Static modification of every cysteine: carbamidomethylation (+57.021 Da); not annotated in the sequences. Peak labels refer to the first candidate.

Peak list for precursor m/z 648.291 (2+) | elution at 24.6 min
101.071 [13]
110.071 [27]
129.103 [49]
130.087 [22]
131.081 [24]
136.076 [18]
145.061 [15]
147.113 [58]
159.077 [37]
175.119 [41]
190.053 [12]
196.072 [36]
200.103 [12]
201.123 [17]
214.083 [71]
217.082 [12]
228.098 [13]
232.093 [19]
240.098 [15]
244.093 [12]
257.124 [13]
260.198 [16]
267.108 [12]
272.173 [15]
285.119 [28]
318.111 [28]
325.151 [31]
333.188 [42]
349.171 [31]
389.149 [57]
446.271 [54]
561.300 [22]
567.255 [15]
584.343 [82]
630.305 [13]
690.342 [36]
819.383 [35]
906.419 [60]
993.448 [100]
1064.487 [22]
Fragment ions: {"y1+": 175.119, "y3+": 333.188, "y4+": 446.271, "y5+": 561.300, "y6+": 690.342, "y7+": 819.383, "y8+": 906.419, "y9+": 993.448, "y10+": 1064.487, "b2+": 145.061, "b3+": 232.093, "y11-H2O++": 567.255, "b3-H2O+": 214.083, "b4-H2O+": 285.119, "internal SA-CO": 131.081, "internal SA": 159.077, "internal SE": 217.082}
Proposed peptides:
1. GSSASSEEDIGTR: secure
Modifications: none
Theoretical neutral mass: 1294.5637 Da
Bond coverage: 10 of 12
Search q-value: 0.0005
Source protein: Ras-associating domain-containing protein (lin-33, Q9TYQ5)
Protein positions: 87-99
Organism: Caenorhabditis elegans
Neutral mass: 1294.567 Da

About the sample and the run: Species in the dataset: Caenorhabditis elegans and Homo sapiens. The study examines how metazoan cells clear proteins made by stop codon readthrough into the 3′UTR, involving the BAG6 chaperone complex and the ribosome collision sensor GCN1. Proteomics covers affinity pull-downs (GFP-Trap interactome and mRNA pull-down of a YFP reporter) from C. elegans and samples from human HEK293 cells. The sample was digested using trypsin. How were the spectra acquired? On Q Exactive HF, using HCD.